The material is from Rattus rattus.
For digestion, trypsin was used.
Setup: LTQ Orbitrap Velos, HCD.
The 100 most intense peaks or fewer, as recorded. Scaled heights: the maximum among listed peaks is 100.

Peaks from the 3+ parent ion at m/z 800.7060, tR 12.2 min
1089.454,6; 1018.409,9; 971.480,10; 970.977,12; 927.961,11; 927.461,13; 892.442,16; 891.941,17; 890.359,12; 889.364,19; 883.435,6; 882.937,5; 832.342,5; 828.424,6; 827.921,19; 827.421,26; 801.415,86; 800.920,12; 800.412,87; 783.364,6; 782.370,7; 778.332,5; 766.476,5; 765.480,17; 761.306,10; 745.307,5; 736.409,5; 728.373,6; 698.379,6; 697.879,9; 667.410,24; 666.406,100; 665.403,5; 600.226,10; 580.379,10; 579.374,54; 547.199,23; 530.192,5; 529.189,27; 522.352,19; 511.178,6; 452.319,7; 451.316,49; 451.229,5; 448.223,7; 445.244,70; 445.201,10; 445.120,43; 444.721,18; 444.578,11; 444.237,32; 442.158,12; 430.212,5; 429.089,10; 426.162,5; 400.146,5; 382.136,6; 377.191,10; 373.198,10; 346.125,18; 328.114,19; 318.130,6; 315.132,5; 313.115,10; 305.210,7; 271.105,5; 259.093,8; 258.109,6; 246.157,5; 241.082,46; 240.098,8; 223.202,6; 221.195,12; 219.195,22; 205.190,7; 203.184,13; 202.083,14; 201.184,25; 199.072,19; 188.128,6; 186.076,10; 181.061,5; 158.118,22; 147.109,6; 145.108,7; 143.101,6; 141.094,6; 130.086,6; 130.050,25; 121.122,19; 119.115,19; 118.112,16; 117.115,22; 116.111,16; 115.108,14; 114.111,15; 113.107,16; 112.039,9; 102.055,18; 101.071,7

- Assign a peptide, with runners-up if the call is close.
  (+42.01)-SESNSAEGSDRSEEQVSGAK(+304.21) (confidence 0.99)

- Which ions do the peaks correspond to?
  451.316 is y1; 522.352 is y2; 579.374 is y3; 666.406 is y4; 765.480 is y5; 697.879 is y10^2; 827.421 is y13^2; 891.941 is y14^2; 927.461 is y15^2; 970.977 is y16^2; 130.050 is b1; 259.093 is b2; 346.125 is b3; 547.199 is b5; 882.937 is y14-H2O^2; 883.435 is y14-NH3^2; 241.082 is b2-H2O; 328.114 is b3-H2O; 442.158 is b4-H2O; 529.189 is b5-H2O; 600.226 is b6-H2O; 102.055 is a1; 318.130 is a3; 202.083 is int SN; 240.098 is int EQ-H2O; 258.109 is int EQ; 101.071 is immonium Q; 305.210 is cleaved tag; 113.107 is reporter; 114.111 is reporter; 115.108 is reporter; 116.111 is reporter; 117.115 is reporter; 118.112 is reporter; 119.115 is reporter; 121.122 is reporter; 452.319 is y1 isotope; 530.192 is b5-H2O isotope; 580.379 is y3 isotope; 667.410 is y4 isotope; 698.379 is y10^2 isotope; 766.476 is y5 isotope; 827.921 is y13^2 isotope; 828.424 is y13^2 2nd isotope; 892.442 is y14^2 isotope; 927.961 is y15^2 isotope; 971.480 is y16^2 isotope